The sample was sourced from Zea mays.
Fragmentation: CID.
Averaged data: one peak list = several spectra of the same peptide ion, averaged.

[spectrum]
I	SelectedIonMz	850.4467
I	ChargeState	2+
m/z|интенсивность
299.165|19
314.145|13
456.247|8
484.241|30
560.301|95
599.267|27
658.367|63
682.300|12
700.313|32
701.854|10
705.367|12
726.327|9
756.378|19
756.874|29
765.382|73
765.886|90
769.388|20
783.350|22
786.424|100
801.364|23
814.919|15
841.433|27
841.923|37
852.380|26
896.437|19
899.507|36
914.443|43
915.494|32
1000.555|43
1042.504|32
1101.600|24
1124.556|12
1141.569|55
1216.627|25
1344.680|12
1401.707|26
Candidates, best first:
1. AVQGQDTTIQVPDVTK: high, 99%
Share of listed intensity explained: 84%; Bonds covered: 11 of 15; Order taken from the database: P12-K16
Peak labels: b3 = 299.17 | internal QGQ = 314.15 | a5 = 456.25 | b5 = 484.24 | b6 = 599.27 | y6 = 658.37 | b7-H2O = 682.30 | b7 = 700.31 | y14-H2O++ = 756.38 | y14-NH3++ = 756.87 | y14++ = 765.38 | y14++ M+1 = 765.89 | y7-NH3 = 769.39 | b8-H2O = 783.35 | y7 = 786.42 | b8 = 801.36 | y15++ = 814.92 | parent-H2O++ = 841.43 | parent-NH3++ = 841.92 | b9-H2O = 896.44 | y8 = 899.51 | b9 = 914.44 | y9 = 1000.56 | b10 = 1042.50 | y10 = 1101.60 | b11-NH3 = 1124.56 | b11 = 1141.57 | y11 = 1216.63 | y12 = 1344.68 | y13 = 1401.71